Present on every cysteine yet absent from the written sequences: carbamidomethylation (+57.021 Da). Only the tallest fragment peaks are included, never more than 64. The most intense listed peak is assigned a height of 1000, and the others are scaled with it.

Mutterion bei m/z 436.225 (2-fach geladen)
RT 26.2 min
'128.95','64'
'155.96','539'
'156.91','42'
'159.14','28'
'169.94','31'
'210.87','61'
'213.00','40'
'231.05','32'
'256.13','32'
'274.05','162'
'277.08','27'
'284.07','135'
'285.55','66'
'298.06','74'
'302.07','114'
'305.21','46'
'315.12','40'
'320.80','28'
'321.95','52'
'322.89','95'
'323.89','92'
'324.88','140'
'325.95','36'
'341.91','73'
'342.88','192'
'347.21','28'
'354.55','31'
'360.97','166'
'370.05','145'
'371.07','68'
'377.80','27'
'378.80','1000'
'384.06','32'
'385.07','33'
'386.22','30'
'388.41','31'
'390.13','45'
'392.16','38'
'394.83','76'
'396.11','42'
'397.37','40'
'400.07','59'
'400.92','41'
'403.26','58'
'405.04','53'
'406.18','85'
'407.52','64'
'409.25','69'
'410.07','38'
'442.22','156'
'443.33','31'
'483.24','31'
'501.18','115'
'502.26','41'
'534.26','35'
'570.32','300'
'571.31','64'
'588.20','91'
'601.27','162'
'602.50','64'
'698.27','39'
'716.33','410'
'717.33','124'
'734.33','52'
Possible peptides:
* DWKASKH (99%)
Molecular formula: C39H58N12O11
Monoisotopic mass: 870.4348 Da
Explained intensity: 54%
Bond coverage: 6 of 6
Observed mass: 870.435 Da
Ion assignments:
378.80 → y6^2+
155.96 → y1
716.33 → b6
570.32 → y5
274.05 → a2
442.22 → y4
284.07 → b2-H2O or y2
717.33 → b6 iso1
501.18 → b4
302.07 → b2
588.20 → b5
571.31 → y5 iso1
502.26 → b4 iso1
698.27 → b6-H2O
483.24 → b4-H2O
443.33 → y4 iso1

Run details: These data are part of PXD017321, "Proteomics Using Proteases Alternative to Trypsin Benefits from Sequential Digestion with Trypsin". The sample was sourced from Schizosaccharomyces pombe OY26. Cells lysed in RIPA with protease inhibitors, short in-gel run on 4-12% Bis-Tris gel, reduction/alkylation, in-gel digestion (AspN or GluC, 16 h), C18 StageTip desalting; nanoLC C18 110 min gradient, Orbitrap Elite, top-20 CID in ion trap. Conditions of this sample: strain: oy26; material: whole cell lysate; extract: in-gel digest with AspN. The peptides result from digestion with Asp-N. Instrument: LTQ Orbitrap Elite (fragmentation by CID). Low-resolution MS/MS; allow 0.5 m/z on fragment masses.